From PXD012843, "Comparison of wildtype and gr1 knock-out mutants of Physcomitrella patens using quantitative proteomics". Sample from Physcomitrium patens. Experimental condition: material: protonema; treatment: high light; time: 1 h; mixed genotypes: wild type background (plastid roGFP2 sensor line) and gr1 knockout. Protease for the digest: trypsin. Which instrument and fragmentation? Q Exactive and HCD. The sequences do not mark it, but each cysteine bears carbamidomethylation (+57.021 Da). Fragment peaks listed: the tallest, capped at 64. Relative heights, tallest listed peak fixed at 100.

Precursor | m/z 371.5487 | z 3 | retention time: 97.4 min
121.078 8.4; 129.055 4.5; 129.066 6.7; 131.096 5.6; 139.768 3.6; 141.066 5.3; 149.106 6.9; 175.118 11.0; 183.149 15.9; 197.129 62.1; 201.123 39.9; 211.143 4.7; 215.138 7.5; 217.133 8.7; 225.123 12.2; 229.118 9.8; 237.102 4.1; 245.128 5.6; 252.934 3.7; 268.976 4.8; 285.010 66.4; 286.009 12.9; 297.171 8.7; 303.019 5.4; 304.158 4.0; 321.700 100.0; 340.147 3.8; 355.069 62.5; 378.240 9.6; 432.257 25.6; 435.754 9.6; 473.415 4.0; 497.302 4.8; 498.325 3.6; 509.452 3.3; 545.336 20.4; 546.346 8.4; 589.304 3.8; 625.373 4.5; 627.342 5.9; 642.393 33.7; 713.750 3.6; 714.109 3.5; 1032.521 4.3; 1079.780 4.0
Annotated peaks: y1 (175.118), y2 (304.158), y3 (432.257), y4 (545.336), y5 (642.393), y5++ (321.700), y6++ (378.240), y7++ (435.754), y5-NH3 (625.373), b2-H2O (225.123), b3-H2O (340.147), a2 (215.138)
Best hit: ELDLPLKER - firm
PTMs: none | Chemical formula: C49H85N13O16 | Precursor mass error: +0.5 ppm | Backbone bonds with an ion: 7 of 8 | Order not shown by the fragments: E1-L2